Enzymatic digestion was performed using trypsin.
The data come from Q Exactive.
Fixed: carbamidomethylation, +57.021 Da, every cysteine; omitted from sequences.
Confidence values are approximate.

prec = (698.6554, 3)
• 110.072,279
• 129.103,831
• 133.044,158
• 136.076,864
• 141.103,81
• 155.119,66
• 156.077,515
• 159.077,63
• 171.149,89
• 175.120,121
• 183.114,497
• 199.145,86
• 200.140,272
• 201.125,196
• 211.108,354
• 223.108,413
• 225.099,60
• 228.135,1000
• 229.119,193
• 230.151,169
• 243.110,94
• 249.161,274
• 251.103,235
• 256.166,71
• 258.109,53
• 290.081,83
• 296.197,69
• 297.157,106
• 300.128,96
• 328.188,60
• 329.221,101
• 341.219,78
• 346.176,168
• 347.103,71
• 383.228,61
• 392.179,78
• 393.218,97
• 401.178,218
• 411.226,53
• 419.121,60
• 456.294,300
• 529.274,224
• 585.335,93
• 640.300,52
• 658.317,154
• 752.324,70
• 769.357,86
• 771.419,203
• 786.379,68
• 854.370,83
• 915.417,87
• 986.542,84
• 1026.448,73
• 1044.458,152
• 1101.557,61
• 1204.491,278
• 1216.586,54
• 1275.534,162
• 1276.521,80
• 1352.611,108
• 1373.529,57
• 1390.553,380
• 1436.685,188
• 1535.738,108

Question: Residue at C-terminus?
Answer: Histidine (H).

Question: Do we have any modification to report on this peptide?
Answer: No, there is none to report.

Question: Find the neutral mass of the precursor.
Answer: First m/z − 1.00728, then × 3: 2092.944 Da.

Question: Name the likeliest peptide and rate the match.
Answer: LNLSYIDACEEQEKTGSH
Match probability: 0.99
Lower-ranked matches: none

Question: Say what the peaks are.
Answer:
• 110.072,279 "imm. H"
• 129.103,831 "?"
• 133.044,158 "imm. C(cam)"
• 136.076,864 "imm. Y"
• 141.103,81 "?"
• 155.119,66 "?"
• 156.077,515 "y(1)"
• 159.077,63 "int(TG)"
• 171.149,89 "?"
• 175.120,121 "?"
• 183.114,497 "int(LS-H2O)"
• 199.145,86 "?"
• 200.140,272 "a(2)"
• 201.125,196 "int(LS)"
• 211.108,354 "b(2)-NH3"
• 223.108,413 "int(SY-CO)"
• 225.099,60 "y(2)-H2O"
• 228.135,1000 "b(2)"
• 229.119,193 "int(ID)"
• 230.151,169 "?"
• 243.110,94 "y(2)"
• 249.161,274 "?"
• 251.103,235 "int(SY)"
• 256.166,71 "?"
• 258.109,53 "int(EQ)"
• 290.081,83 "int(CE)"
• 296.197,69 "?"
• 297.157,106 "?"
• 300.128,96 "y(3)"
• 328.188,60 "?"
• 329.221,101 "?"
• 341.219,78 "b(3)"
• 346.176,168 "?"
• 347.103,71 "int(DAC)"
• 383.228,61 "?"
• 392.179,78 "int(YID)"
• 393.218,97 "?"
• 401.178,218 "y(4)"
• 411.226,53 "b(4)-NH3"
• 419.121,60 "int(CEE)"
• 456.294,300 "?"
• 529.274,224 "y(5)"
• 585.335,93 "?"
• 640.300,52 "y(6)-H2O"
• 658.317,154 "y(6)"
• 752.324,70 "y(13)^2"
• 769.357,86 "y(7)-NH3"
• 771.419,203 "?"
• 786.379,68 "y(7)"
• 854.370,83 "?"
• 915.417,87 "y(8)"
• 986.542,84 "?"
• 1026.448,73 "y(9)-H2O"
• 1044.458,152 "y(9)"
• 1101.557,61 "?"
• 1204.491,278 "y(10)"
• 1216.586,54 "?"
• 1275.534,162 "y(11)"
• 1276.521,80 "?"
• 1352.611,108 "?"
• 1373.529,57 "y(12)-NH3"
• 1390.553,380 "y(12)"
• 1436.685,188 "?"
• 1535.738,108 "?"
Probable second peptide in the scan: TKVVEVGYDDSKWEPALR, charge 3, m/z 698.03; its peaks: y(1) 175.120, b(2) 230.151, b(3) 329.221, y(4) 456.294, y(5) 585.335, y(6) 771.419, y(8) 986.542, y(12) 1436.685